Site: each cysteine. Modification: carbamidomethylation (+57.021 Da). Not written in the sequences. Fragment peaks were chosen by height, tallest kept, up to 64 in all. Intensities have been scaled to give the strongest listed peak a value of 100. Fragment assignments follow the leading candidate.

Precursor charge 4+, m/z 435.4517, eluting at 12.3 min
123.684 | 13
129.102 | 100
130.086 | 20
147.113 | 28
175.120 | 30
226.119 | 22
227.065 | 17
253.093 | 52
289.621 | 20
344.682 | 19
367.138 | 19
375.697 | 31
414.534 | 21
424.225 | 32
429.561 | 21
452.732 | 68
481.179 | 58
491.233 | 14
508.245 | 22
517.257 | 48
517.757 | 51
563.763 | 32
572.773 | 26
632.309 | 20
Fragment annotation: y3(3+) at 130.086 | y1 at 175.120 | int. PQ at 226.119 | b2 at 253.093 | b5(2+) at 289.621 | b3 at 367.138 | y7(2+) at 375.697 | y8(2+) at 424.225 | y9(2+) at 452.732 | b4 at 481.179 | y10-H2O(2+) at 508.245 | y10(2+) at 517.257 | y10(2+) M+1 at 517.757 | y11-NH3(2+) at 572.773 | y6-NH3 at 632.309
Sequences that fit:
#1 DHNNPQEGPTSSSGRR, near certain
Mods: none | Calculated mass: 1737.7779 Da | Precursor mass error: -0.1 ppm | Share of listed intensity explained: 66% | Protein match: 2-5A-dependent ribonuclease (RNASEL, Q05823) | Location: 5-20 | Observed mass: 1737.778 Da | Order not fixed by the main ion series: D1-H2, T10-S13, G14-R15

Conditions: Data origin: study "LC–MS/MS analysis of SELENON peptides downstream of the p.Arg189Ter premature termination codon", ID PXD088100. Sample origin: Homo sapiens. Recorded for this sample: strain: HEK293; material: cultured cells; genotype: expressing SELENON R189* nonsense variant (FLAG-tagged); treatment: sodium selenite; dose: 1 µM; extract: FLAG immunoprecipitation, gel-separated. The proteins had been digested by trypsin. Instrument: Q Exactive, HCD.